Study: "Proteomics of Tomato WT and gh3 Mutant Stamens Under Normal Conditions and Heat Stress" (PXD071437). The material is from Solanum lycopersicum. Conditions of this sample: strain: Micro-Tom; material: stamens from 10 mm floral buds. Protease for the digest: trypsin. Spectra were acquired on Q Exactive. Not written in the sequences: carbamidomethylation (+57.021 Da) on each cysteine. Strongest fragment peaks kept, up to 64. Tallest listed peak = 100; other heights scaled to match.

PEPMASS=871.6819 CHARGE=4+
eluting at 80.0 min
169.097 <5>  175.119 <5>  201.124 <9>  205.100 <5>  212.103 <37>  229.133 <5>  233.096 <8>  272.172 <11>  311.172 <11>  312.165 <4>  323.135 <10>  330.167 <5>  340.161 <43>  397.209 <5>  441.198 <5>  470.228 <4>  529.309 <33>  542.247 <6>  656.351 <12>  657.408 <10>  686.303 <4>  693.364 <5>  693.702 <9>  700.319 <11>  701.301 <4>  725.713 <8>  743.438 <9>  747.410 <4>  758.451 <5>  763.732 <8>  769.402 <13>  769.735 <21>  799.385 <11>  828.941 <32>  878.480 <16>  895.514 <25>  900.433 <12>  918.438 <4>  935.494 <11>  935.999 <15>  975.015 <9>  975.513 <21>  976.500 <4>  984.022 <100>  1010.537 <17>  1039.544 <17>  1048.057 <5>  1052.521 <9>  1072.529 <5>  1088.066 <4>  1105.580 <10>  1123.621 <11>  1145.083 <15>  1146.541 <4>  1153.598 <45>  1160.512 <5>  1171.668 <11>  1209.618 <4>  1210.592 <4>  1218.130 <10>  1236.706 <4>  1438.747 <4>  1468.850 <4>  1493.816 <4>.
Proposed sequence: IDTETGTVTMEPNQPNVYEQLIDHTKPLSGR, 99%
Modifications: none | Calculated mass: 3482.6988 Da | Mass error: -0.1 ppm | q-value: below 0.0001 | Source protein: Eukaryotic translation initiation factor 3 subunit E (LOC101265974, A0A3Q7IKR1) | Protein positions: 390-420 | Observed mass: 3482.698 Da | Order not shown by the fragments: I1-T3, E4-T9, P12-N13, E19-Q20, P27-G30
Assignments:
y1 175.12
y5 529.31
y6 657.41
y7 758.45
y8 895.51
y9 1010.54
y10 1123.62
y11 1236.71
y13 1493.82
y13++ 747.41
y14++ 828.94
y15++ 878.48
y16++ 935.49
y17++ 984.02
y17+++ 656.35
y18++ 1048.06
y20++ 1153.60
y20+++ 769.40
y21++ 1218.13
b3 330.17
b9 918.44
y17-H2O++ 975.02
y17-NH3++ 975.51
y18-NH3++ 1039.54
y20-NH3++ 1145.08
y21-NH3++ 1209.62
b4-H2O 441.20
b5-H2O 542.25
b7-H2O 700.32
b8-H2O 799.39
b9-H2O 900.43
b11-H2O 1160.51
a2 201.12
int. TM-CO 205.10
int. PN 212.10
int. TM 233.10
int. PNV 311.17
int. PNQ 340.16
y20+++ 13C 769.74
y16++ 13C 936.00